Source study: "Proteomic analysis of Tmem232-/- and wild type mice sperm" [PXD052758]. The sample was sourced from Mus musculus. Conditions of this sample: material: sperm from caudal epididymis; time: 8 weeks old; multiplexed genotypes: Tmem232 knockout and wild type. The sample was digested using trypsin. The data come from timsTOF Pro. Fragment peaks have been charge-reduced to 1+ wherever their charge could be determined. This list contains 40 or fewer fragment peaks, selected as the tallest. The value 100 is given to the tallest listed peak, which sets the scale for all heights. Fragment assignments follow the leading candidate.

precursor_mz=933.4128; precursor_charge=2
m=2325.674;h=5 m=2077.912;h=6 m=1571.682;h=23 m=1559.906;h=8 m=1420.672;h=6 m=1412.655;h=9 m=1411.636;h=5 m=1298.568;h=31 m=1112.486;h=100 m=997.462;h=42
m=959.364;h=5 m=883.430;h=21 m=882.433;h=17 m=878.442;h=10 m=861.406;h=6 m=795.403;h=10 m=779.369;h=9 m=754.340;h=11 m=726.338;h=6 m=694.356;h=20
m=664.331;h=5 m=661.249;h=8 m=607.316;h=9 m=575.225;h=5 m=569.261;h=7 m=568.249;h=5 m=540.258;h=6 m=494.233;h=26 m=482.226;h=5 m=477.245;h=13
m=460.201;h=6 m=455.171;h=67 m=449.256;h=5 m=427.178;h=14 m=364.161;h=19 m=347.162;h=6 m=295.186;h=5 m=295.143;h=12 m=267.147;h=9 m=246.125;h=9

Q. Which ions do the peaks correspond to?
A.
347.162: y3
494.233: y4
607.316: y5
694.356: y6
795.403: y7
882.433: y8
997.462: y9
1112.486: y10
1298.568: y11
1411.636: y12
1571.682: y13
295.143: b2
455.171: b3
568.249: b4
754.340: b5
267.147: a2
427.178: a3
726.338: a5
460.201: int(C[+57.0215]LW)
575.225: int(C[+57.0215]LWD)

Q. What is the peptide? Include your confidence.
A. FFC[+57.0215]LWDDSTSLFGDR
Conf.: 99%
Other possibilities: none close

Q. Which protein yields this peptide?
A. EF-hand domain-containing family member C2 (Efhc2, Q9D485), residues 232 to 246.

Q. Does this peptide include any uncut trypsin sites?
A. No missed cleavages.